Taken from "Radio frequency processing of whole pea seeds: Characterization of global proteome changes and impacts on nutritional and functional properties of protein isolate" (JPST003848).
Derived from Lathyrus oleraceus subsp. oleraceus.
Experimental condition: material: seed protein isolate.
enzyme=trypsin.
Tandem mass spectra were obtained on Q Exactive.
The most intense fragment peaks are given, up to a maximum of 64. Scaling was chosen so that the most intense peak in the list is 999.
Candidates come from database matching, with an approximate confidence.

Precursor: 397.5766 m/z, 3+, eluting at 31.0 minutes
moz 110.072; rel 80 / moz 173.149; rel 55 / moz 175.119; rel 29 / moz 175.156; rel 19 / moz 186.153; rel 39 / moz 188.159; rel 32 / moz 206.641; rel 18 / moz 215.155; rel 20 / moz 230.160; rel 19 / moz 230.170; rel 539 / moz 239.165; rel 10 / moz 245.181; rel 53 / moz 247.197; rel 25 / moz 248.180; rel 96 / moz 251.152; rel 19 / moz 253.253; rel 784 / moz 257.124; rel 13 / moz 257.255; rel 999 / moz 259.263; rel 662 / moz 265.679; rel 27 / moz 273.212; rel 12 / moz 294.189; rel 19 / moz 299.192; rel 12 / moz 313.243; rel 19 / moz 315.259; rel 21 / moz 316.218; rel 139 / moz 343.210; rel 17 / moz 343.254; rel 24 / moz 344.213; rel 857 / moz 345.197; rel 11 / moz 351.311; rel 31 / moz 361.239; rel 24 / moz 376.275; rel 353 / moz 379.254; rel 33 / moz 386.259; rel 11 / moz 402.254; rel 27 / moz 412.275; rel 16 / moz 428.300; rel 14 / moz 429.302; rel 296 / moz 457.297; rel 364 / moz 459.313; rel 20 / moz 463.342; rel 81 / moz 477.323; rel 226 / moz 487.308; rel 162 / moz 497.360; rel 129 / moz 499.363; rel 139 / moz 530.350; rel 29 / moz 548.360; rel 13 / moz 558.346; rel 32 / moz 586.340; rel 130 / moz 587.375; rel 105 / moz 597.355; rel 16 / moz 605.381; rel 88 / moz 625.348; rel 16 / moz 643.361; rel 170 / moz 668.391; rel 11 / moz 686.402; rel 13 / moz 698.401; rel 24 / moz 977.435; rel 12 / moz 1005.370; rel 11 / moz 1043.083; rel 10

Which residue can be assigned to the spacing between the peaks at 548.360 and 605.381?
The gap equals 57.021 and corresponds to glycine (G), which has a residue mass of 57.021.

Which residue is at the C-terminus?
It is lysine (K).

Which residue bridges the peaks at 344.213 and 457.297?
The gap is 113.084, which matches leucine or isoleucine (L/I), residue mass 113.084.

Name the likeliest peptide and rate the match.
[TMT6plex]-NIEGATK[TMT6plex], confident

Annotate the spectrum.
  230.160 y2-H2O²⁺
  230.170 intact tag
  239.165 y2²⁺
  265.679 y3-H2O²⁺
  294.189 y4-H2O²⁺
  316.218 a1
  344.213 b1
  376.275 y1
  429.302 a2
  457.297 b2
  459.313 y2-H2O
  477.323 y2
  530.350 y3-H2O
  548.360 y3
  558.346 a3
  586.340 b3
  587.375 y4-H2O
  605.381 y4
  625.348 b4-H2O
  643.361 b4

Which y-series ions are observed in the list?
y1, y2, y3 and y4.

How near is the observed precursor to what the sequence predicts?
Calculated m/z 397.5764 implies an error of +0.6 ppm.

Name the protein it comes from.
Translationally-controlled tumor protein homolog (TCTP, P50906, Pisum sativum), residues 112 to 118; it is shared, with other genes numbering 2.

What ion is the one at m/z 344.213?
The ion at m/z 344.213 is b1, corresponding to the first residue (N), charge 1+.